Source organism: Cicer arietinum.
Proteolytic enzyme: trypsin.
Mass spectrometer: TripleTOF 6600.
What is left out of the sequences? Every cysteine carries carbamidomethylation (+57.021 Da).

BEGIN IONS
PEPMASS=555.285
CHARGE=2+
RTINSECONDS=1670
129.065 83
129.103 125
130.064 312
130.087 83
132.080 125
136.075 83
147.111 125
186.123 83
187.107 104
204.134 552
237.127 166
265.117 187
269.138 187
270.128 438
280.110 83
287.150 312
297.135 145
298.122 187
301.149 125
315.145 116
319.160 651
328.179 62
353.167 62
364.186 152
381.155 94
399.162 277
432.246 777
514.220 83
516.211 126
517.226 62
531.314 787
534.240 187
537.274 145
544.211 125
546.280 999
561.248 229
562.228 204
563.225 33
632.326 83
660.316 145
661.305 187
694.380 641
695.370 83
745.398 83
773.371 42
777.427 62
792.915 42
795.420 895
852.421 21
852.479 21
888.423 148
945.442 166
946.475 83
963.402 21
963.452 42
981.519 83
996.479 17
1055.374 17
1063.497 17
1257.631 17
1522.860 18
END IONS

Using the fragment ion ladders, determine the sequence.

The neutral mass calculated from the precursor m/z 555.285 and charge 2+ is 1108.555 Da.

The y series goes from the C-terminus, and its starting value is water plus a proton (19.018):
y1 147.111: +128.093 = K
y2 204.134: +57.023 = G
y3 319.160: +115.026 = D
y4 432.246: +113.086 = L/I
y5 531.314: +99.068 = V
y6 694.380: +163.066 = Y
y7 795.420: +101.040 = T
y8 981.519: +186.099 = W
Gap between the last y ion and the whole peptide (MH+): 128.04 = Q

In the b series, reading runs from the N-terminus and begins at a proton (1.007):
b2 315.145: +314.138 = a gap that may be Q + W (this step gives no order)
b? 963.452: +648.307 = a gap (residues unknown)
Going from the last b ion to the whole peptide (MH+ minus water): 128.10 = K

Record: peptide QWTYVIDGK, matched; mass 1108.555 Da, calculated. Note that the steps do not separate L from I.

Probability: 0.99
Labelled peaks:
ion	m/z
y1	147.111
y2	204.134
y3	319.160
y4	432.246
y5	531.314
y6	694.380
y7	795.420
y8	981.519
b2	315.145
b8	963.452
y1-H2O	129.103
y1-NH3	130.087
y2-H2O	186.123
y2-NH3	187.107
y3-H2O	301.149
y7-H2O	777.427
b2-H2O	297.135
b2-NH3	298.122
b3-NH3	399.162
b4-H2O	561.248
b4-NH3	562.228
b5-H2O	660.316
b5-NH3	661.305
b7-H2O	888.423
b8-H2O	945.442
a2	287.150
precursor-H2O²⁺	546.280
int. TY	265.117
int. TYV	364.186
imm(Y)	136.075